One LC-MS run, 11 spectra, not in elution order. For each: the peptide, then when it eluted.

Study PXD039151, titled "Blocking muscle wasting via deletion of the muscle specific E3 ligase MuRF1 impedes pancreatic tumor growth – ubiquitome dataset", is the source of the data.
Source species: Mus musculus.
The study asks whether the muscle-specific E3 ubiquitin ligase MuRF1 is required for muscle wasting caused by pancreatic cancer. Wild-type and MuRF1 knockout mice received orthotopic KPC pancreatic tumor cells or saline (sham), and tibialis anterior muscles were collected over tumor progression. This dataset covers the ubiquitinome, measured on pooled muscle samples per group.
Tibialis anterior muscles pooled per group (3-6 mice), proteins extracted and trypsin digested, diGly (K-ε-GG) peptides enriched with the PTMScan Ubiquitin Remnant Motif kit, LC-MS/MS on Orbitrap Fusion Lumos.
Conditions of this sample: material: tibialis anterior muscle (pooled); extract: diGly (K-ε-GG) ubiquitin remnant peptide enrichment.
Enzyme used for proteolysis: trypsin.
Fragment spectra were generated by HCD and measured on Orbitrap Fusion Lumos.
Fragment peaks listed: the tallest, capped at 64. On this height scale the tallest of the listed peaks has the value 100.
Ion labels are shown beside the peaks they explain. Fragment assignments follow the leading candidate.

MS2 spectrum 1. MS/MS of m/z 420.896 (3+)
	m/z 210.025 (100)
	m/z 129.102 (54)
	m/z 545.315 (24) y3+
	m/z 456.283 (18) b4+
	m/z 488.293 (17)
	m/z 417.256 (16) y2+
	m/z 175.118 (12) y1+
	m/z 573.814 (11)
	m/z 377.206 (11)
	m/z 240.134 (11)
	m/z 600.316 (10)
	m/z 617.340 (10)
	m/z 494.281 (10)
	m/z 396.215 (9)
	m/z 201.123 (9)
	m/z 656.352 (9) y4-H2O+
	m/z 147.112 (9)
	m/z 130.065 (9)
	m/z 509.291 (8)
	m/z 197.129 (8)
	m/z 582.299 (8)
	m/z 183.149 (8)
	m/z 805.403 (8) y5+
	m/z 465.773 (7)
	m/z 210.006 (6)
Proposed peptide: KVVEMEQK(+114.04)R, firm
RT: 15.5 min

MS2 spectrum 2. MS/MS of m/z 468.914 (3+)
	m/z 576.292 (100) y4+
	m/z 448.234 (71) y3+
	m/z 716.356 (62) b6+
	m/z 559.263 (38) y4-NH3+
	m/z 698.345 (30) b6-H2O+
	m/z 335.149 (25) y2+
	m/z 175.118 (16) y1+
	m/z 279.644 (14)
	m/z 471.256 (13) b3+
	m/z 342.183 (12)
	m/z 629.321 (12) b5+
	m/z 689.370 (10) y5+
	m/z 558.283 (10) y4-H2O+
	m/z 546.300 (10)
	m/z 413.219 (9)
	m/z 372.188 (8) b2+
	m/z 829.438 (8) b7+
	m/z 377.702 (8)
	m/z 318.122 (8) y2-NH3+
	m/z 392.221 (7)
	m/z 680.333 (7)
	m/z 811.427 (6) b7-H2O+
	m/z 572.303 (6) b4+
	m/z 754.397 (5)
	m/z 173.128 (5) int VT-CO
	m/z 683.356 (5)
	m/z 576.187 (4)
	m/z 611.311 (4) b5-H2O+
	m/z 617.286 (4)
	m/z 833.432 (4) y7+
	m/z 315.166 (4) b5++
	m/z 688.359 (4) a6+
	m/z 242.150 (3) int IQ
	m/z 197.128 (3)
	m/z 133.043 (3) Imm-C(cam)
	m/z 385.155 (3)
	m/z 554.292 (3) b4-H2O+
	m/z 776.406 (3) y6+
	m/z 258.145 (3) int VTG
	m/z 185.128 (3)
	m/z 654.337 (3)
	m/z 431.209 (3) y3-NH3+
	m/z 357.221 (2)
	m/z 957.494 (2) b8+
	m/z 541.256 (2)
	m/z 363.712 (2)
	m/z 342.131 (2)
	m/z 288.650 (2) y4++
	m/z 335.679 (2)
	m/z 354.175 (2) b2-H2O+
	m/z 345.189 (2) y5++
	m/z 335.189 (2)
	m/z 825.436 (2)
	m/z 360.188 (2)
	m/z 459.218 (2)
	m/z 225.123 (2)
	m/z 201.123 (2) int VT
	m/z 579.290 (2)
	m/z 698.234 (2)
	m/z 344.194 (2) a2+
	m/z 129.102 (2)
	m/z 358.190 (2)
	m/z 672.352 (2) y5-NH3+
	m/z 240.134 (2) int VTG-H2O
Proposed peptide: K(+114.04)EVTGSIQLC(+57.02)R, firm
RT: 33.1 min

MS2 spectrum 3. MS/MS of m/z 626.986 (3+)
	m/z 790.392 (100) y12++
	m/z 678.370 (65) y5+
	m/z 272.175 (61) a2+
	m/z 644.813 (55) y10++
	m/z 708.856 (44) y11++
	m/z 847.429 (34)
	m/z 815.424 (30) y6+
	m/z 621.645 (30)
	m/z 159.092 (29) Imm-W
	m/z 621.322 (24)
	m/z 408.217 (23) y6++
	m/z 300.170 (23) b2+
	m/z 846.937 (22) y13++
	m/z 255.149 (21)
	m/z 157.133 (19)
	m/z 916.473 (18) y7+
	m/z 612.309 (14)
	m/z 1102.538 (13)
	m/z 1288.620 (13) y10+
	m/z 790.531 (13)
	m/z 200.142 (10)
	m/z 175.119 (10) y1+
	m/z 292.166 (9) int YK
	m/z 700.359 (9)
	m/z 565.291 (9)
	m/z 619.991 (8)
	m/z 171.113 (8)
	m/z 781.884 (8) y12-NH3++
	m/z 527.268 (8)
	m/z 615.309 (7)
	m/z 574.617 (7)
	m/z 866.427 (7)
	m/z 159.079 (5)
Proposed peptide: WLYKGEWTHGFK(+114.04)GR, firm
RT: 41.4 min

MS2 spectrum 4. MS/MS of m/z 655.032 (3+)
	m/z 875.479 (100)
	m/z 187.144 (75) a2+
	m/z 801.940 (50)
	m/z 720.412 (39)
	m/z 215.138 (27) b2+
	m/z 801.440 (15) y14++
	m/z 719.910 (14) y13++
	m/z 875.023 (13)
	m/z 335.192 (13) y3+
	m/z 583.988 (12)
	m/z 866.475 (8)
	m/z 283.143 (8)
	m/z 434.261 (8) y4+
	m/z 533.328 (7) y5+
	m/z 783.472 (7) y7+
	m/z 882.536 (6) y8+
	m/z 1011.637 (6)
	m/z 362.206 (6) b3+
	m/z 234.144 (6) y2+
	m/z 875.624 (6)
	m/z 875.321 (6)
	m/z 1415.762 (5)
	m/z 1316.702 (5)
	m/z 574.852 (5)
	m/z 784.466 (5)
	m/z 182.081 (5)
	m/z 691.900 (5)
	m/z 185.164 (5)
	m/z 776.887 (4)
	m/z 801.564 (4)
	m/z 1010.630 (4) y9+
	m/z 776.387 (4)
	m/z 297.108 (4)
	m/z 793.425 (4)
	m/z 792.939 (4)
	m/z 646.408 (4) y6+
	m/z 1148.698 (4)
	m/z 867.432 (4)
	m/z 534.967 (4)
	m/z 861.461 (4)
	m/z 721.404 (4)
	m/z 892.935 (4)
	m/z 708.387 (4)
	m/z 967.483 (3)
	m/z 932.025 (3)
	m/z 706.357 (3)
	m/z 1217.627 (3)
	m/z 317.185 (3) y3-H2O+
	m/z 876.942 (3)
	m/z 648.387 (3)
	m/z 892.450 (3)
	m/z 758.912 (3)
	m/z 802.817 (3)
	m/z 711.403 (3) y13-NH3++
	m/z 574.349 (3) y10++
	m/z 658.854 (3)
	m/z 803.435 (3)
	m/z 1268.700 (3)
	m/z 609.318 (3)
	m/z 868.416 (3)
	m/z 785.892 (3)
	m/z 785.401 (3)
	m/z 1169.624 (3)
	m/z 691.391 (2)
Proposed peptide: TLFYGSFHKVHIVVTSK, firm
RT: 47.6 min

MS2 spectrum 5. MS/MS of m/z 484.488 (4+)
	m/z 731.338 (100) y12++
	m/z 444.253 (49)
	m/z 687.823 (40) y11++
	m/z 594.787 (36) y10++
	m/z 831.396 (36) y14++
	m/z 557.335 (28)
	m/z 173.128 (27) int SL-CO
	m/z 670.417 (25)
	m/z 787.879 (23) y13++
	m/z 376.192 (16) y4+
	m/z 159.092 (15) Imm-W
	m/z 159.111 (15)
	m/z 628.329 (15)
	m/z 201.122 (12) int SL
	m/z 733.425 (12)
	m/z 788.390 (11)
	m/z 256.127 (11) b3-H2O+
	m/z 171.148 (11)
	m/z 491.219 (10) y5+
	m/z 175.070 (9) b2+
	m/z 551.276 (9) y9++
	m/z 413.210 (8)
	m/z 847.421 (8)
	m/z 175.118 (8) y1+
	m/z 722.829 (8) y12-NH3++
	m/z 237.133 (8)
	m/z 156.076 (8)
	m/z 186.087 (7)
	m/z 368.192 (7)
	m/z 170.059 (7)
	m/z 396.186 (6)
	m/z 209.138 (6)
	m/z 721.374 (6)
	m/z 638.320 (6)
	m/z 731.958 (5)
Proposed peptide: SSVSLSWSRPK(+114.04)DDGGSR, firm
RT: 34.6 min

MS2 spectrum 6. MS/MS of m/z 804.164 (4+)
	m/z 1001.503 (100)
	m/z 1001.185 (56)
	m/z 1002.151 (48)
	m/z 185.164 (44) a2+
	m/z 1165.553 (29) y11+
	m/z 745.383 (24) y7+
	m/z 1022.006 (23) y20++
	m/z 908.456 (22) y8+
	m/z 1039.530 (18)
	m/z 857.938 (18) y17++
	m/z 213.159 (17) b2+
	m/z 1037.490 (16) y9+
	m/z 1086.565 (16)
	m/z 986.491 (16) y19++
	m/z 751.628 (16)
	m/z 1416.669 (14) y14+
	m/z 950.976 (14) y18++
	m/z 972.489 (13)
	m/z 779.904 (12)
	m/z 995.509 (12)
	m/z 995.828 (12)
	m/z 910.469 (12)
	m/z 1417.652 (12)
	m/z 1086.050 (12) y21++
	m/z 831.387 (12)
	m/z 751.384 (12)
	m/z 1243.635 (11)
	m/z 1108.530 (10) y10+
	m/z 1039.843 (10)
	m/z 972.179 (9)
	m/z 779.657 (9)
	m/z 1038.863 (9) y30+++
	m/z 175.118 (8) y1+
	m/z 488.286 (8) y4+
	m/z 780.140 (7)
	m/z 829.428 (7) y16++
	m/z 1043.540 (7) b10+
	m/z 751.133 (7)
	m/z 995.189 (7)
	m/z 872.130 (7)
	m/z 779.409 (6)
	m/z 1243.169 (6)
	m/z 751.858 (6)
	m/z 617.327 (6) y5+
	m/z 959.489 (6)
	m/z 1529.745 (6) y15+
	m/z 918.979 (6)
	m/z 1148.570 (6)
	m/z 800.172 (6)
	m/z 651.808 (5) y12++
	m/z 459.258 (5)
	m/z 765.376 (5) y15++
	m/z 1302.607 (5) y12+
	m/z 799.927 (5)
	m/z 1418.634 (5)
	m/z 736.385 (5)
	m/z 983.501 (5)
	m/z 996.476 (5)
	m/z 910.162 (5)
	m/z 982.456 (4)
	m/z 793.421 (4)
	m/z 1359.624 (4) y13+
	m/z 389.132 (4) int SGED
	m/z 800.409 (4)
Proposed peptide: VLSGEDKSNIKAAWGKIGGHGAEYGAEALER, firm
RT: 44.9 min

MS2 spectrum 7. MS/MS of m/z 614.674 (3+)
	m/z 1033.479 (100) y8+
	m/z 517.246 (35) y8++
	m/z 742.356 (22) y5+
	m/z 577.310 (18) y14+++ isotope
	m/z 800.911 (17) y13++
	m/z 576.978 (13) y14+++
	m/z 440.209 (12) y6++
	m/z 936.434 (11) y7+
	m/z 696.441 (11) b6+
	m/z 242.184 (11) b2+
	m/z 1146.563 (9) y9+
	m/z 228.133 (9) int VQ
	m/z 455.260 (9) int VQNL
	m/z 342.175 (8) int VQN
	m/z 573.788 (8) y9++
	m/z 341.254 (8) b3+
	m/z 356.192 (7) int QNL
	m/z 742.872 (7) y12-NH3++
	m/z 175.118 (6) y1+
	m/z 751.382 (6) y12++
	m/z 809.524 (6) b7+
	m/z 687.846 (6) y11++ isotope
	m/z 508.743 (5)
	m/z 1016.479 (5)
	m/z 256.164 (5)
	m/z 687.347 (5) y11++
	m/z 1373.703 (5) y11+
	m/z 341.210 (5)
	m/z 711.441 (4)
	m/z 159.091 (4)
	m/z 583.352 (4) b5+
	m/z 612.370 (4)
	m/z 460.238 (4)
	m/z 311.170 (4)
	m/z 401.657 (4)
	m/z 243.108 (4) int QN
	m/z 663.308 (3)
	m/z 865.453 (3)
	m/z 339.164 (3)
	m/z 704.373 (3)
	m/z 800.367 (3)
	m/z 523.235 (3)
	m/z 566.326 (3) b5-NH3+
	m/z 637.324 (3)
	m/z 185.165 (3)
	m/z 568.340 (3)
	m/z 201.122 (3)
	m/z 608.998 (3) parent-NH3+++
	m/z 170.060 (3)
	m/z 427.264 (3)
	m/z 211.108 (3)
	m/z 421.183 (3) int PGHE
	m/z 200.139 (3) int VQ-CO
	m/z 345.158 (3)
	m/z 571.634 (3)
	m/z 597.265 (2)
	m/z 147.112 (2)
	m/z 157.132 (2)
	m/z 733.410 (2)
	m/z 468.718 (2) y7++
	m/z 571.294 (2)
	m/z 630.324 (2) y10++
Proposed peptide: LKVQNLLPGHEYQFR, firm
RT: 50.0 min

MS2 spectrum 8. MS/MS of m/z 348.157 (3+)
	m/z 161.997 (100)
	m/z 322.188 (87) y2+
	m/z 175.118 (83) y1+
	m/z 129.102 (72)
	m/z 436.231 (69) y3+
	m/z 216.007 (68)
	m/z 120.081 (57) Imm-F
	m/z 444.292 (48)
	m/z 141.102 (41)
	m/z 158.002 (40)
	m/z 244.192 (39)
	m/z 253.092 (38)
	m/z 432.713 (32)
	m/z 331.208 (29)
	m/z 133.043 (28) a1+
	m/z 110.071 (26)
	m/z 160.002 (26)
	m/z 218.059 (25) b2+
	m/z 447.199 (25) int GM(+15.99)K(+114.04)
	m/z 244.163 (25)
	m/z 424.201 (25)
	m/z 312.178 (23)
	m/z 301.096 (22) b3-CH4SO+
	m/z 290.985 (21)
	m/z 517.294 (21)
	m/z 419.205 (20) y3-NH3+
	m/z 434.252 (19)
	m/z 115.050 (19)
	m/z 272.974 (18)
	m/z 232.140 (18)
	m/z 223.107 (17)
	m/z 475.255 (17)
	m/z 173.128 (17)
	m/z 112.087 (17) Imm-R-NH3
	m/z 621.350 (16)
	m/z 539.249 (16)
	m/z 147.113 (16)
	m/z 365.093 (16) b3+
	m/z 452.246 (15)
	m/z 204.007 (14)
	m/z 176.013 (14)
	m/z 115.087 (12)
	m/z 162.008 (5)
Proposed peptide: C(+57.02)GM(+15.99)K(+114.04)NFR, firm
RT: 14.2 min

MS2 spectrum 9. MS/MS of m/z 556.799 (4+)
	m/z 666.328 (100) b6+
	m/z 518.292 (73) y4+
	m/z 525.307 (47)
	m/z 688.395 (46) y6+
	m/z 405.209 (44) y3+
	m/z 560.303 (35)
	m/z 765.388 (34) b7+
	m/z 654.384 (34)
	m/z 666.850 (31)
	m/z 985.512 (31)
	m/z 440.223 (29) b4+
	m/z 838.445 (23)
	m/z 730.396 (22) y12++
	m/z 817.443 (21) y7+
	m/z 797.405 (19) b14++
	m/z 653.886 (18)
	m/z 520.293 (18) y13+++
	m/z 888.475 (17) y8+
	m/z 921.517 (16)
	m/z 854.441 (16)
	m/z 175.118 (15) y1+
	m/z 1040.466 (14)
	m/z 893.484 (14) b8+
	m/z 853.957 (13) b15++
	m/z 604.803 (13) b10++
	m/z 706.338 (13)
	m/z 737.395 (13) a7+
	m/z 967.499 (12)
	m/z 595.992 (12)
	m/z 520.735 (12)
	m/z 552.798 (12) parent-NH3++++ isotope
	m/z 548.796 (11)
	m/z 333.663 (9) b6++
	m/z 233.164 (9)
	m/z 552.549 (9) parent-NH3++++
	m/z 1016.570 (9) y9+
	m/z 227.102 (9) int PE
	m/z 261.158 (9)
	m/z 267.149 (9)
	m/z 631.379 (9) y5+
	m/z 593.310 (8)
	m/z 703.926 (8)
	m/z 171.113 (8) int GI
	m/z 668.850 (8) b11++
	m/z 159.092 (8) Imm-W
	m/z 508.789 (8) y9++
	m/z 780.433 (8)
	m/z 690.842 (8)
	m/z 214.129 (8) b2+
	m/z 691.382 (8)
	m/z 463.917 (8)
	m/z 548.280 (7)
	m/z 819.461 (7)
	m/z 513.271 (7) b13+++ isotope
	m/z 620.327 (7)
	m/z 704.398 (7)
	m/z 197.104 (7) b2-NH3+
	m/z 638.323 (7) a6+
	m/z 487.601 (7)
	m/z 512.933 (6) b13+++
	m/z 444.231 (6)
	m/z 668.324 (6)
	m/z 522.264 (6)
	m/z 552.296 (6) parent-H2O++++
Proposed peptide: GRPEPEVKWEKAEGILTER, firm
RT: 43.9 min

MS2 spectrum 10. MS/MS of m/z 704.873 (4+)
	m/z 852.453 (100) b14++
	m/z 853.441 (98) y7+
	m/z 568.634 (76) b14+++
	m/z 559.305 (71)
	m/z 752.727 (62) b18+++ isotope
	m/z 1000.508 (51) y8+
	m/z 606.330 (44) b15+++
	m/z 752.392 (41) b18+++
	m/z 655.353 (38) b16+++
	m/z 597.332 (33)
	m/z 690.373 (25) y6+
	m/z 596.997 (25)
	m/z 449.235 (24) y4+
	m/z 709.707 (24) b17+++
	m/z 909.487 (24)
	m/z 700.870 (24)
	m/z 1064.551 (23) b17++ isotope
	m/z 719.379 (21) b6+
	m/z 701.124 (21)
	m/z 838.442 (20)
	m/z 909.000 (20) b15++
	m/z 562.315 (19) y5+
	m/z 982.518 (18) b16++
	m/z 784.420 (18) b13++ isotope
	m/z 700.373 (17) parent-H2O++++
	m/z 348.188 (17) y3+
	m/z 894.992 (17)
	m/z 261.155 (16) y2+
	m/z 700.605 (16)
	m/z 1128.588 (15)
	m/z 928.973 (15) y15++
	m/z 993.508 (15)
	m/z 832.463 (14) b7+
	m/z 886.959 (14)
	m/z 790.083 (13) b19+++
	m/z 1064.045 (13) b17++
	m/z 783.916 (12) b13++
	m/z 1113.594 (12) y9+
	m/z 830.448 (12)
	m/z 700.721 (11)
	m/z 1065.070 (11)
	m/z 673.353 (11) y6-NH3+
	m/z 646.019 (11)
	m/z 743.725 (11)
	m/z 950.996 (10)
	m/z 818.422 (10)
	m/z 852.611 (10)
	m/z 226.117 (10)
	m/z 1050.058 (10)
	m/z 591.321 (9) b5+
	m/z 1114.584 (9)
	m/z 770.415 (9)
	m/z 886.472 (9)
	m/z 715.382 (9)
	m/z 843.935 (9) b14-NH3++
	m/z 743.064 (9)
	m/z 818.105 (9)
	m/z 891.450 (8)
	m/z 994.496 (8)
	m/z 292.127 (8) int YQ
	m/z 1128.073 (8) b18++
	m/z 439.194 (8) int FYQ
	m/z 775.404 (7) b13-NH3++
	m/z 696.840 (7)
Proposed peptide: SRVTFQLKAERSYHIFYQITSNK, good
RT: 49.6 min

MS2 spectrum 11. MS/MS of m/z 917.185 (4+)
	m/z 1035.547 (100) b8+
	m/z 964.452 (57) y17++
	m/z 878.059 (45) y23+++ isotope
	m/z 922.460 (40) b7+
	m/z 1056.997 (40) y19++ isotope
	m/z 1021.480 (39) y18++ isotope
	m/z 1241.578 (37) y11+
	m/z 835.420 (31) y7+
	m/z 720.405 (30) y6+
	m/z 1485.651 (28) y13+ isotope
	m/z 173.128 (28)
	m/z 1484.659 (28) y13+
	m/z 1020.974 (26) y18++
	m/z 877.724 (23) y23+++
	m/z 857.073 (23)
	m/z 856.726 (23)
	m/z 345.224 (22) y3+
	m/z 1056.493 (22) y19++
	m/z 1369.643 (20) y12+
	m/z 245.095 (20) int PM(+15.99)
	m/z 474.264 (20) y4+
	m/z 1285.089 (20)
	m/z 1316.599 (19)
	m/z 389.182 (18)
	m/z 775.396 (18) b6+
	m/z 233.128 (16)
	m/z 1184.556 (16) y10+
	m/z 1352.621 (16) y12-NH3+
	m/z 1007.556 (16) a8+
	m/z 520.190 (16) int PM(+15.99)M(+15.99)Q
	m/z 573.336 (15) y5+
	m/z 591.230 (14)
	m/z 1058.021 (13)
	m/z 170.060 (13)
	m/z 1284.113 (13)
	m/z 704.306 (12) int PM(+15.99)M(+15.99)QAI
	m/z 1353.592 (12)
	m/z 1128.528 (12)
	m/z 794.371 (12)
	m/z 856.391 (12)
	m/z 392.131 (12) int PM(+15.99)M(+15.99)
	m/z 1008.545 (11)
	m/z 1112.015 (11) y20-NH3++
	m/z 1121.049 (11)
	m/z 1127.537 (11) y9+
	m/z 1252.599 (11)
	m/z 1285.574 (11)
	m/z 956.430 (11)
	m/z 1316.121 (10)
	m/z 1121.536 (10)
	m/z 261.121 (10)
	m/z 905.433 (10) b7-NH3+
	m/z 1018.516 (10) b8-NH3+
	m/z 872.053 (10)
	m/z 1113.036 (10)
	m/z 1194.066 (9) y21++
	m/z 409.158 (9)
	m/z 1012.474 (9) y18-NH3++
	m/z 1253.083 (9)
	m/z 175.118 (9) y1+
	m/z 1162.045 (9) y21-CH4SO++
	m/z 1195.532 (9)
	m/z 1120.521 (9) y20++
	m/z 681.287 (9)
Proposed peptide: KIEFEQFLPM(+15.99)M(+15.99)QAISNNKDQGGYEDFVEGLR, firm
RT: 65.1 min